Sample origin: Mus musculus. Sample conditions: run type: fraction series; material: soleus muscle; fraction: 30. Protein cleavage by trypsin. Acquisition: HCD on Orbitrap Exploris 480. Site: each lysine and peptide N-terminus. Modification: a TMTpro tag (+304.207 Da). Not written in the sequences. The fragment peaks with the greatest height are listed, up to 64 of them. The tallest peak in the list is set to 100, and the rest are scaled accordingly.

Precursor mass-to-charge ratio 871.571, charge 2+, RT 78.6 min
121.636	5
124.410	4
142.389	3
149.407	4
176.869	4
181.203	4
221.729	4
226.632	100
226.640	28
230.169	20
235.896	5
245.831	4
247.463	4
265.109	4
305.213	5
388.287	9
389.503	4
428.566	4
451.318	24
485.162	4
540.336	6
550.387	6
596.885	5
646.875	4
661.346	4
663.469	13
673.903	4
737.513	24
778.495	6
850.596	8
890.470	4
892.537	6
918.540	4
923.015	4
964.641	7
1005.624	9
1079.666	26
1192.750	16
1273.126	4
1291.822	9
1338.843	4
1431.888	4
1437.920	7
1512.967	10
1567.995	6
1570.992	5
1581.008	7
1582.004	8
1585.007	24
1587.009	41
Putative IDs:
1. KLNDLVK (prob. 0.99)
Mods: only the fixed ones | Theoretical neutral mass: 1741.1283 Da | Share of listed intensity explained: 32% | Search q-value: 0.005 | From protein: EH domain-containing protein 2 (Ehd2, Q8BH64) | Organism: Mus musculus
Fragment ions:
121.636	5 = n/a
124.410	4 = n/a
142.389	3 = n/a
149.407	4 = n/a
176.869	4 = n/a
181.203	4 = n/a
221.729	4 = n/a
226.632	100 = n/a
226.640	28 = n/a
230.169	20 = n/a
235.896	5 = n/a
245.831	4 = n/a
247.463	4 = n/a
265.109	4 = n/a
305.213	5 = tag ion
388.287	9 = n/a
389.503	4 = n/a
428.566	4 = n/a
451.318	24 = y1
485.162	4 = n/a
540.336	6 = b4²⁺
550.387	6 = y2
596.885	5 = b5²⁺
646.875	4 = n/a
661.346	4 = n/a
663.469	13 = y3
673.903	4 = n/a
737.513	24 = b1
778.495	6 = y4
850.596	8 = b2
890.470	4 = n/a
892.537	6 = y5
918.540	4 = n/a
923.015	4 = n/a
964.641	7 = b3
1005.624	9 = y6
1079.666	26 = b4
1192.750	16 = b5
1273.126	4 = n/a
1291.822	9 = b6
1338.843	4 = n/a
1431.888	4 = n/a
1437.920	7 = n/a
1512.967	10 = n/a
1567.995	6 = n/a
1570.992	5 = n/a
1581.008	7 = n/a
1582.004	8 = n/a
1585.007	24 = n/a
1587.009	41 = n/a